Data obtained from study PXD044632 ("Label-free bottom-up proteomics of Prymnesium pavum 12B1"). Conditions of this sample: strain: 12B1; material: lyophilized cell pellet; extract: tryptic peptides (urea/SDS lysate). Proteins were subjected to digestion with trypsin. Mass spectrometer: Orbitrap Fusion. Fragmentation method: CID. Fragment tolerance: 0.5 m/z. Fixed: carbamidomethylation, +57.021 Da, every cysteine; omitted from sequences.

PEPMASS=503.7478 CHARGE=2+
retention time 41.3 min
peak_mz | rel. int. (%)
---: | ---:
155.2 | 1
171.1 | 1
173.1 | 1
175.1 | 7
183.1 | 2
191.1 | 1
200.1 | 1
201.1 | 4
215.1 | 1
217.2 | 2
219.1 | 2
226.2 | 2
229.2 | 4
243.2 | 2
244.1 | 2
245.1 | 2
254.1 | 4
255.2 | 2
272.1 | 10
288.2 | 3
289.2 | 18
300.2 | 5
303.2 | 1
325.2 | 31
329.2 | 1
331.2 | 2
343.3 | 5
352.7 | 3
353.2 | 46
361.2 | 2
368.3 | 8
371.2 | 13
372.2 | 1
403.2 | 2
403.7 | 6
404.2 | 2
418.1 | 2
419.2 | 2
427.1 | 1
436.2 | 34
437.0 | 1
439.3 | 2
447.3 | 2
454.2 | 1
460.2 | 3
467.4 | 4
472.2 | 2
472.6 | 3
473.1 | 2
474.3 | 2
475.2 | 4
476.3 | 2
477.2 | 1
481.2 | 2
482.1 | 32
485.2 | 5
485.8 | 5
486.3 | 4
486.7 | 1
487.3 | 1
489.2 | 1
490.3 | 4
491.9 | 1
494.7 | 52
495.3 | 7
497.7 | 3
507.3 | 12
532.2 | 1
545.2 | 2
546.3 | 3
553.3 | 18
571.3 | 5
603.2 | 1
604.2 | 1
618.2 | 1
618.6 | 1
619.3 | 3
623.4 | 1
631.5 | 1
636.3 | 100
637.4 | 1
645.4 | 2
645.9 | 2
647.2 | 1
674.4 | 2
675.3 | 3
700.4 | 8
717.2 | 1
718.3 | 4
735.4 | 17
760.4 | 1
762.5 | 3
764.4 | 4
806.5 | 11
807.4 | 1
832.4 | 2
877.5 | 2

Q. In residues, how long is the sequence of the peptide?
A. The peptide has 9 residues.

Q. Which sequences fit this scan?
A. EAAVEAFNR (99%)

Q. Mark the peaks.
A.
175.1 y_1
183.1 b_2-18
201.1 b_2
272.1 b_3
289.2 y_2
353.2 b_4-18
371.2 b_4
372.2 b_4 iso1
403.7 y_7^2
436.2 y_3
472.2 a_5
482.1 b_5-18
490.3 y_4-17
494.7 parent-18^2
507.3 y_4
553.3 b_6-18
571.3 b_6
619.3 y_5-17
636.3 y_5
637.4 y_5 iso1
700.4 b_7-18
718.3 b_7
735.4 y_6
806.5 y_7
807.4 y_7 iso1

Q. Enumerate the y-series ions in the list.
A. y1, y2, y3, y4, y5, y6 and y7.

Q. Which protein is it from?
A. xanthine dehydrogenase (AB1Y20_010508, A0AB34ISG0), residues 1064 to 1072.